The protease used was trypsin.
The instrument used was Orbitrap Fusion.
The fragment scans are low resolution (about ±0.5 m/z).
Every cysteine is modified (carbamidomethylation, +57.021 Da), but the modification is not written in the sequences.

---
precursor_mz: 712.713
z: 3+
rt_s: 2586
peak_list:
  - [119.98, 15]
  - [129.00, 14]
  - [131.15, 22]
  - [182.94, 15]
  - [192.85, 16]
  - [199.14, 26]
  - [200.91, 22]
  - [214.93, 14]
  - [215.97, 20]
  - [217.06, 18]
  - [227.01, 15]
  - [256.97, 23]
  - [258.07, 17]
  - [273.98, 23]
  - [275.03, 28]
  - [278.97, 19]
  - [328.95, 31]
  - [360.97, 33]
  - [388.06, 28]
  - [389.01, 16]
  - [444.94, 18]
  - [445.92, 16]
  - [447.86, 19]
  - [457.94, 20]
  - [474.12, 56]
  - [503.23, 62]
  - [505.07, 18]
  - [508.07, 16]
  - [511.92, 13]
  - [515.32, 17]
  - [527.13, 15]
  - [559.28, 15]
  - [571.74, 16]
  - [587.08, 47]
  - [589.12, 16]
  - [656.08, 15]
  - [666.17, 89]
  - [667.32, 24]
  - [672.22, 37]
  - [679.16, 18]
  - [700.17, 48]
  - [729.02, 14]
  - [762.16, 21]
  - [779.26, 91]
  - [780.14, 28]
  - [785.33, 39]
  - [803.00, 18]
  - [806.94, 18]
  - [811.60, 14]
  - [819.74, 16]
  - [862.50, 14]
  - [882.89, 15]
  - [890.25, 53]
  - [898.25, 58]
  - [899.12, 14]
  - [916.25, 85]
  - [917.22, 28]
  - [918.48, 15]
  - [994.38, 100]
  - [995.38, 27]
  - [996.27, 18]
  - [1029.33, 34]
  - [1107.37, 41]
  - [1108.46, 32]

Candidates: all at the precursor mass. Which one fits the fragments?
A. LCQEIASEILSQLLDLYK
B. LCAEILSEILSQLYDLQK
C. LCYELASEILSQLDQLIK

B (LCAEILSEILSQLYDLQK). How many b and y ions does each candidate match? 2 for A, 13 for B and 3 for C.

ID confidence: 99%
Annotation: 256.97 is y2-H2O or b2-NH3; 273.98 is b2; 275.03 is y2; 388.06 is y3; 474.12 is b4; 503.23 is y4; 515.32 is b9++; 571.74 is b10++; 587.08 is b5; 666.17 is y5; 667.32 is y5 iso1; 672.22 is a6; 679.16 is b12++; 700.17 is b6; 779.26 is y6; 780.14 is y6 iso1; 890.25 is y7-NH3; 898.25 is b8-H2O; 899.12 is b8-H2O iso1; 916.25 is b8; 917.22 is b8 iso1; 994.38 is y8; 1029.33 is b9; 1107.37 is y9; 1108.46 is y9 iso1